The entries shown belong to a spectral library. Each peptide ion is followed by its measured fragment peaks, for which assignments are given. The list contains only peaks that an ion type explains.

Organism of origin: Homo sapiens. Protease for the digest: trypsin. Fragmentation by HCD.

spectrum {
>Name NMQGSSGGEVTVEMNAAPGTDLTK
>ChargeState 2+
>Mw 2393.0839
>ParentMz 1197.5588
mz 101.07 intens 7 [imm(Q)], mz 147.11 intens 2 [y1], mz 186.09 intens 3 [internal QG], mz 218.10 intens 6 [a2], mz 246.09 intens 7 [b2], mz 248.16 intens 3 [y2], mz 357.12 intens 2 [b3-17], mz 361.25 intens 4 [y3],
mz 371.16 intens 4 [internal PGTD], mz 374.15 intens 11 [b3], mz 414.15 intens 2 [b4-17], mz 431.17 intens 5 [b4], mz 476.27 intens 4 [y4], mz 484.24 intens 4 [internal PGTDL], mz 501.18 intens 2 [b5-17], mz 518.20 intens 3 [b5],
mz 577.32 intens 2 [y5], mz 585.29 intens 4 [internal PGTDLT], mz 634.34 intens 3 [y6], mz 713.39 intens 7 [y7-18], mz 731.40 intens 100 [y7], mz 784.43 intens 2 [y8-18], mz 802.44 intens 21 [y8], mz 831.30 intens 3 [b9-17],
mz 848.32 intens 5 [b9], mz 873.47 intens 8 [y9], mz 930.37 intens 4 [b10-17], mz 947.39 intens 5 [b10], mz 987.52 intens 12 [y10], mz 1030.43 intens 3 [b11-18], mz 1031.42 intens 2 [b11-17], mz 1048.44 intens 2 [b11],
mz 1066.51 intens 2 [y22-17^2+], mz 1118.56 intens 12 [y11], mz 1129.50 intens 3 [b12-18], mz 1147.51 intens 3 [b12], mz 1229.59 intens 2 [y12-18], mz 1230.59 intens 2 [y12-18 isotope], mz 1247.60 intens 21 [y12], mz 1276.56 intens 2 [b13],
mz 1346.67 intens 9 [y13], mz 1430.70 intens 2 [y14-17], mz 1447.72 intens 21 [y14], mz 1546.79 intens 8 [y15], mz 1592.68 intens 2 [b16], mz 1675.83 intens 3 [y16], mz 1732.86 intens 3 [y17], mz 1789.88 intens 7 [y18],
mz 1876.91 intens 5 [y19], mz 1963.93 intens 2 [y20], mz 2020.97 intens 5 [y21]
}
Reliability: very high

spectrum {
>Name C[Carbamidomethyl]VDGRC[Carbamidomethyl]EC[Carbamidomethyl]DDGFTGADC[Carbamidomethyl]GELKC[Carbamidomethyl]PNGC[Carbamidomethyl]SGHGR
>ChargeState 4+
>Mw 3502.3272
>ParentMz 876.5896
mz 242.19 intens 10 [internal LK], mz 260.11 intens 17 [b2], mz 276.07 intens 8 [internal C[Carbamidomethyl]D], mz 347.10 intens 17 [internal ADC[Carbamidomethyl]], mz 375.13 intens 9 [b3], mz 426.22 intens 6 [y4], mz 513.25 intens 11 [y5], mz 551.22 intens 7 [y10^2+],
mz 615.26 intens 11 [y11^2+], mz 634.21 intens 7 [b10^2+], mz 662.72 intens 14 [b11^2+], mz 671.81 intens 6 [y12^2+], mz 672.31 intens 10 [y12^2+ isotope], mz 673.29 intens 9 [y6], mz 730.31 intens 17 [y7], mz 764.84 intens 14 [y14^2+],
mz 778.26 intens 8 [b13-17^2+], mz 836.35 intens 7 [y15-17^2+], mz 844.34 intens 8 [y8], mz 844.85 intens 29 [y15^2+], mz 902.37 intens 17 [y16^2+], mz 924.38 intens 9 [y9-17], mz 941.40 intens 100 [y9], mz 966.40 intens 36 [y18^2+],
mz 1008.33 intens 15 [b18-17^2+], mz 1016.92 intens 29 [y19^2+], mz 1084.40 intens 11 [y10-17], mz 1101.43 intens 65 [y10], mz 1118.97 intens 8 [y21^2+], mz 1152.40 intens 9 [b9], mz 1229.53 intens 23 [y11], mz 1267.42 intens 16 [b10],
mz 1324.42 intens 20 [b11], mz 1342.62 intens 11 [y12], mz 1443.50 intens 8 [a12], mz 1471.51 intens 11 [b12]
}
Reliability: very high

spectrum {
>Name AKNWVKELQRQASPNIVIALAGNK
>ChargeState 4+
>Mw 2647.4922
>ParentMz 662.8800
mz 129.10 intens 17 [y1-18], mz 147.11 intens 4 [y1], mz 157.13 intens 5 [internal IA-28], mz 159.09 intens 3 [imm(W)], mz 185.13 intens 9 [internal IA], mz 185.17 intens 7 [internal IV-28], mz 200.14 intens 6 [b2], mz 212.10 intens 6 [internal PN],
mz 213.16 intens 4 [internal IV], mz 261.16 intens 5 [y2], mz 298.21 intens 3 [internal IAL], mz 318.18 intens 16 [y3], mz 343.71 intens 3 [y7^2+], mz 389.21 intens 22 [y4], mz 502.30 intens 27 [y5], mz 513.95 intens 3 [b13^3+],
mz 573.34 intens 54 [y6], mz 584.32 intens 19 [b15^3+], mz 599.33 intens 4 [b5], mz 622.01 intens 8 [b16^3+], mz 686.42 intens 79 [y7], mz 726.91 intens 3 [b12^2+], mz 761.92 intens 8 [b13-17^2+], mz 770.42 intens 20 [b13^2+],
mz 785.49 intens 26 [y8], mz 867.46 intens 7 [b15-17^2+], mz 875.97 intens 100 [b15^2+], mz 923.50 intens 3 [b16-18^2+], mz 924.01 intens 4 [b16-17^2+], mz 932.51 intens 56 [b16^2+], mz 973.54 intens 4 [b17-17^2+], mz 982.05 intens 25 [b17^2+]
}
Reliability: very high

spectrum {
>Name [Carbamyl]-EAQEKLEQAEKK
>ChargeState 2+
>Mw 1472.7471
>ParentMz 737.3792
mz 102.06 intens 9 [imm(E)], mz 129.10 intens 100 [y1-18], mz 130.09 intens 17 [y1-17], mz 145.06 intens 9 [a1], mz 147.11 intens 27 [y1], mz 173.06 intens 37 [b1], mz 183.08 intens 6 [internal AE-18], mz 200.10 intens 12 [internal AQ],
mz 201.09 intens 5 [internal AE], mz 226.08 intens 2 [b2-18], mz 240.13 intens 25 [internal EK-18], mz 244.09 intens 16 [b2], mz 257.20 intens 3 [y2-18], mz 258.11 intens 9 [internal QE], mz 258.14 intens 8 [internal EK], mz 275.21 intens 24 [y2],
mz 311.13 intens 8 [internal AQE-18], mz 329.14 intens 14 [internal AQE], mz 355.12 intens 3 [b3-17], mz 372.15 intens 5 [b3], mz 404.25 intens 5 [y3], mz 475.28 intens 6 [y4], mz 501.20 intens 4 [b4], mz 603.35 intens 3 [y5],
mz 607.32 intens 2 [y10-17^2+], mz 651.35 intens 14 [y11^2+], mz 714.37 intens 3 [y6-18], mz 728.87 intens 12 [parent-17^2+], mz 732.39 intens 14 [y6], mz 742.36 intens 3 [b6], mz 827.45 intens 5 [y7-18], mz 845.47 intens 23 [y7],
mz 853.40 intens 3 [b7-18], mz 973.56 intens 14 [y8], mz 1102.61 intens 11 [y9]
}
Reliability: very high